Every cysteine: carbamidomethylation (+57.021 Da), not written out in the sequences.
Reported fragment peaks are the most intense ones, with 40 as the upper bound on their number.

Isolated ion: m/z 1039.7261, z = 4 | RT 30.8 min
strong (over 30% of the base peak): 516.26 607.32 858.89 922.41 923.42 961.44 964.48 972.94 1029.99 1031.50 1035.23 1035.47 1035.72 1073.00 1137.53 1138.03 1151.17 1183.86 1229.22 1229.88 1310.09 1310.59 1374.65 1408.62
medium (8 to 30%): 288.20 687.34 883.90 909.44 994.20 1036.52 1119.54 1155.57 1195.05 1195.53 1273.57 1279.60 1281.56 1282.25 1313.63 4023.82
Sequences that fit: {"ALEGVHVEEEEGEKTEDESLVENNDNIDEEAREELR with an M+1 precursor": 0.90}
PTMs: none; Elemental formula: C169H268N48O74; Calculated monoisotopic mass: 4153.8683 Da; Intensity explained: 55%; Precursor neutral mass: 4154.875 Da (M+1 peak)
Assignments:
| m/z | ion |
|---|---|
| 288.20 | y2 |
| 516.26 | y8++ |
| 607.32 | b6 |
| 687.34 | y11++ |
| 858.89 | y14++ |
| 883.90 | b16++ |
| 923.42 | y15++ |
| 964.48 | b9 |
| 972.94 | y16++ |
| 1031.50 | y8 |
| 1035.23 | prec-NH3++++ |
| 1073.00 | y18++ |
| 1137.53 | y19++ |
| 1138.03 | y19++ 13C |
| 1195.05 | y20++ |
| 1229.22 | y31+++ |
| 1279.60 | b12 |
| 1310.09 | y22++ |
| 1310.59 | y22++ 13C |
| 1408.62 | b13 |

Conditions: This one is from Homo sapiens. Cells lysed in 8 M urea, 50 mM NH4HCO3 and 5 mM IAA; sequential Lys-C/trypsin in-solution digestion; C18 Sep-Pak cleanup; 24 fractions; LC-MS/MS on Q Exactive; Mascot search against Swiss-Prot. Experimental condition: run type: fraction series; strain: Hep3B; material: cells; health: hepatocellular carcinoma; method: Q Exactive, data-dependent LC-MS/MS; fraction: fraction 13. MS/MS fragmentation: HCD.